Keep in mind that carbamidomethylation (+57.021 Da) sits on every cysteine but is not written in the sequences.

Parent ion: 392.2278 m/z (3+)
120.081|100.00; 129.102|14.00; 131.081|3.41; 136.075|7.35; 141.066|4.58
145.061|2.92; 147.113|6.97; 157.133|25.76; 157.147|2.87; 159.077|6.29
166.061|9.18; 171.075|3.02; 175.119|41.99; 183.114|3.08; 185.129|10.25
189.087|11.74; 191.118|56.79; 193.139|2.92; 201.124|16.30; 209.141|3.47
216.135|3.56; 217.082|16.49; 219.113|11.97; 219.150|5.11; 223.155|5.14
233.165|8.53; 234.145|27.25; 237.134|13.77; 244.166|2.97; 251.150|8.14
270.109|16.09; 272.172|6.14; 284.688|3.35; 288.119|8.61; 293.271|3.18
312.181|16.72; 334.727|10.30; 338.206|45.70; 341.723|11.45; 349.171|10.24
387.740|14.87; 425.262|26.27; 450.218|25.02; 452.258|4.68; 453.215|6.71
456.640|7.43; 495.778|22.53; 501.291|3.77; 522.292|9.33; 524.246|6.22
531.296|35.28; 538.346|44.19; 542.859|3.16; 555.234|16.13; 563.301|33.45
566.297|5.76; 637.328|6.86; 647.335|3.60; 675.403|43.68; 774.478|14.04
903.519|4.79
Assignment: IASEVHLIHR
Confidence in the match: firm
Chemical formula: C52H87N17O14 | Calculated mass: 1173.6618 Da | Share of listed intensity explained: 52% | Bond coverage: 9 of 9 | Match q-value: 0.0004 | Source protein: Thioredoxin reductase (trxB, P0A9P5) | Protein positions: 168-177 | Precursor neutral mass: 1173.662 Da | Stretches of unproven order: none
Ions assigned:
131.081,internal-AS-CO
141.066,internal-AS-H2O
157.133,a2
159.077,internal-AS
175.119,y1
185.129,b2
189.087,internal-SE-CO
209.141,internal-VH-CO
217.082,internal-SE
223.155,internal-HL-CO
237.134,internal-VH
244.166,a3
251.150,internal-HL
270.109,internal-ASE-H2O
288.119,internal-ASE
312.181,y2
338.206,y5^2+
387.740,y6^2+
425.262,y3
452.258,y7^2+
495.778,y8^2+
501.291,internal-HLIH
522.292,y9-H2O^2+
531.296,y9^2+
538.346,y4
637.328,b6
675.403,y5
774.478,y6
903.519,y7

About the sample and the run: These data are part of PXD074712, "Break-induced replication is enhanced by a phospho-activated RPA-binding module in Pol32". Species listed for the study: Escherichia coli and Saccharomyces cerevisiae. The sample: material: recombinant Trx-Pol32 RBM (aa 248-264) fusion protein expressed in E. coli; treatment: in vitro kinase reaction with TAP-tagged Cdc7. Proteins were digested with trypsin. Mass spectrometer Orbitrap Exploris 480, fragmentation HCD.